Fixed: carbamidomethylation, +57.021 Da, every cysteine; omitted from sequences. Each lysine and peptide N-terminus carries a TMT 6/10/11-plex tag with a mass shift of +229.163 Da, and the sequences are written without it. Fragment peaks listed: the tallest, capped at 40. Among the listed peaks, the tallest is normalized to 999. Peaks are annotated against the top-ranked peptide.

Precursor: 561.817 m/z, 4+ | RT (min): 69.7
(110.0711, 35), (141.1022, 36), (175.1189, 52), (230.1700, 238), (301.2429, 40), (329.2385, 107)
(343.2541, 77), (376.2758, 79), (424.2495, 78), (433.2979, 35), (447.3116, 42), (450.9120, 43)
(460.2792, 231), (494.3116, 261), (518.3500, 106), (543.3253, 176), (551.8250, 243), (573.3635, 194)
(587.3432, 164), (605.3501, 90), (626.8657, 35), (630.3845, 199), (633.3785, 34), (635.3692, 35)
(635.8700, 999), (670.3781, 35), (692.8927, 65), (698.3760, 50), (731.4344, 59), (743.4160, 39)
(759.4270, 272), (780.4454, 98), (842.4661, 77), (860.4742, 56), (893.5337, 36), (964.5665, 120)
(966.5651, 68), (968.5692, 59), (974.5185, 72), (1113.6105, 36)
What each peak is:
ion	m/z
y10(2+)	635.8700
b5	759.4270
y7(2+)	494.3116
y8(2+)	551.8250
cleaved tag	230.1700
b2	460.2792
b4	630.3845
b3	573.3635
y5	543.3253
y9(2+)	587.3432
b1	329.2385
y10(3+)	424.2495
b6-18	842.4661
b7	974.5185
y11(2+)	692.8927
a5	731.4344
b6	860.4742
y1	175.1189
a1	301.2429
y12(2+)	743.4160
y10-18(2+)	626.8657
Top hit: VMLGETNPADSKPGTIR
Certainty: secure, 99%
Theoretical neutral mass: 2243.2349 Da
Backbone bonds with an ion: 12 of 16
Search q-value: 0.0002
Protein match: Nucleoside diphosphate kinase (NME2, A0ABI7Y4P9)
Location: 89-105
Measured neutral mass: 2243.239 Da

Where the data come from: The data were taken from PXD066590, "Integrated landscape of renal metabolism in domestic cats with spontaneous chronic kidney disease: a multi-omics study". The sample was obtained from Felis catus. Conditions of this sample: material: kidney medulla. Protease: trypsin. Mass spectrometer: Orbitrap Fusion Lumos.